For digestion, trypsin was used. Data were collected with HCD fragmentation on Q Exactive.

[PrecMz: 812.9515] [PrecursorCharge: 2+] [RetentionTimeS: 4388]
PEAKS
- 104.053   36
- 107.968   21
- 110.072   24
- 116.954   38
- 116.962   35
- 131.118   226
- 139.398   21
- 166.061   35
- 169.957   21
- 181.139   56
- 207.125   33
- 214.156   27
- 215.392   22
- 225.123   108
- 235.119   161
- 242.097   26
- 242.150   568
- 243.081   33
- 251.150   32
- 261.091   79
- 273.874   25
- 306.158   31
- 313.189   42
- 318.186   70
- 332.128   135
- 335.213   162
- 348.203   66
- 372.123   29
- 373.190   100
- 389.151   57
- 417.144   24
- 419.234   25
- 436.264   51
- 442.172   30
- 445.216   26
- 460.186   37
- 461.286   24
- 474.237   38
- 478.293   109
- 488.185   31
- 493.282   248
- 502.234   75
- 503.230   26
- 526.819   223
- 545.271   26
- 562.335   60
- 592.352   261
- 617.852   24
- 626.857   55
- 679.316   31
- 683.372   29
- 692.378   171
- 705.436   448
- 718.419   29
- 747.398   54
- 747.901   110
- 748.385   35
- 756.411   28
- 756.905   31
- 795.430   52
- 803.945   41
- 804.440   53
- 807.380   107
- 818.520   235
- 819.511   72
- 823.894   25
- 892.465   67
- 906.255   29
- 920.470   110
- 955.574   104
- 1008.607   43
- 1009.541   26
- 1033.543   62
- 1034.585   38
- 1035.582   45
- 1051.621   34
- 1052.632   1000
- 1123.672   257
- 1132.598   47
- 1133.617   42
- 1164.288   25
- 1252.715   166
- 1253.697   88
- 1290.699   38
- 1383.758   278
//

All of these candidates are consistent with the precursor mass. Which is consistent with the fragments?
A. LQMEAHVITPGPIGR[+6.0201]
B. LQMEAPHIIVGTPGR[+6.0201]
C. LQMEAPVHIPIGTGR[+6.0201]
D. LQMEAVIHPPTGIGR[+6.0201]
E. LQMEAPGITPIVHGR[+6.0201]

It is B, LQMEAPHIIVGTPGR[+6.0201]. b and y ions matched to peaks: 13 for A, 25 for B, 15 for C, 13 for D and 15 for E.

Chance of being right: 99%
Assignments: y1+ 181.14; y3+ 335.21; y4+ 436.26; y5+ 493.28; y6+ 592.35; y7+ 705.44; y8+ 818.52; y9+ 955.57; y9++ 478.29; y10+ 1052.63; y10++ 526.82; y11+ 1123.67; y11++ 562.34; y12+ 1252.72; y12++ 626.86; y13+ 1383.76; y13++ 692.38; y14++ 756.41; b2+ 242.15; b3+ 373.19; b4+ 502.23; b7+ 807.38; b8+ 920.47; b9+ 1033.54; b12+ 1290.70; y3-NH3+ 318.19; y4-NH3+ 419.23; y12-H2O++ 617.85; y13-H2O++ 683.37; y14-H2O++ 747.40; y14-NH3++ 747.90; b2-NH3+ 225.12; a2+ 214.16; a4+ 474.24; prec-H2O++ 803.95; prec-NH3++ 804.44; internal PH-CO 207.13; internal PH 235.12; internal ME-H2O 243.08; internal HI 251.15; internal ME 261.09; internal APH 306.16; internal MEA 332.13; internal PHI 348.20; internal QME 389.15; internal QMEA 460.19; internal PHII 461.29; imm M 104.05; imm H 110.07